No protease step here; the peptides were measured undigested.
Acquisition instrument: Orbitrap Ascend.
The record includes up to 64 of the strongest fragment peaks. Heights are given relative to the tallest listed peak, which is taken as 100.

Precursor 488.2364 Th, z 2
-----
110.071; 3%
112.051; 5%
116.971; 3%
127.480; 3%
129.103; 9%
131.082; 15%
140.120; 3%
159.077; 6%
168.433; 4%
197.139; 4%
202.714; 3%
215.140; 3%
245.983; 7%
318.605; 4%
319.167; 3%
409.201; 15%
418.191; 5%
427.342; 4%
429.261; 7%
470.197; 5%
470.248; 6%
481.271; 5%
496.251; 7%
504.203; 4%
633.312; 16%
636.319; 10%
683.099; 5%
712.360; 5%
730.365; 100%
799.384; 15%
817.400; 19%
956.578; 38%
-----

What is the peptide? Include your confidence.
SASPHRSAY [very high]

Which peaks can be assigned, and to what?
730.365 is y6; 817.400 is y7; 633.312 is y5; 409.201 is y7 2+; 799.384 is y7-H2O; 131.082 is a2; 636.319 is b6; 496.251 is y4; 159.077 is b2; 712.360 is y6-H2O; 110.071 is imm(H)

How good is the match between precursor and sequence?
Calc. m/z 488.2358, error +1.3 ppm.

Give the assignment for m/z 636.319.
m/z 636.319, ion b6, the first 6 residues (SASPHR), charge 1+.

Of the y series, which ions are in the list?
y4, y5, y6 and y7.

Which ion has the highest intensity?
The peak at m/z 730.365 is y6: the last 6 residues (PHRSAY), charge 1+.